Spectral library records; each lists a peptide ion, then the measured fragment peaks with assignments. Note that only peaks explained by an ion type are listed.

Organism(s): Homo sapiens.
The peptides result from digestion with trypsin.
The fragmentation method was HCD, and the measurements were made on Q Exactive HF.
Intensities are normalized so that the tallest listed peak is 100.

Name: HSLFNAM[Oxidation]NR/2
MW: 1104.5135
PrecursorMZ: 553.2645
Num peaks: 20
120.081 15 imm(F)
158.093 13 y1-17
175.120 57 y1
197.104 14 a2
207.088 9 b2-18
225.099 72 b2
272.137 7 y2-17
289.162 8 y2
320.173 7 b3-18
338.183 7 b3
372.199 6 y3-64
443.238 9 y4-64
544.260 7 precursor-18(2+)
557.281 22 y5-64
704.349 51 y6-64
768.341 11 y6
817.434 65 y7-64
881.439 11 y7
904.466 100 y8-64
968.460 15 y8
How sure: secure

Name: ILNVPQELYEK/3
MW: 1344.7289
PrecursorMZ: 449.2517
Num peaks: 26
129.103 76 y1-18
130.087 48 y1-17
136.076 91 imm(Y)
147.113 71 y1
197.129 15 int(VP)
199.181 87 a2
215.140 18 int(EL-28)
226.119 38 int(PQ)
227.176 65 b2
228.135 43 int(LN)
243.134 12 int(EL)
258.146 46 y2-18
265.119 15 int(YE-28)
276.155 30 y2
293.114 23 int(YE)
341.219 100 b3
355.161 34 int(PQE)
412.295 24 a4
439.221 49 y3
440.287 21 b4
468.244 12 int(PQEL)
552.305 27 y4
663.335 13 y5-18
681.347 25 y5
792.381 21 y6-17
906.457 19 y7
How sure: secure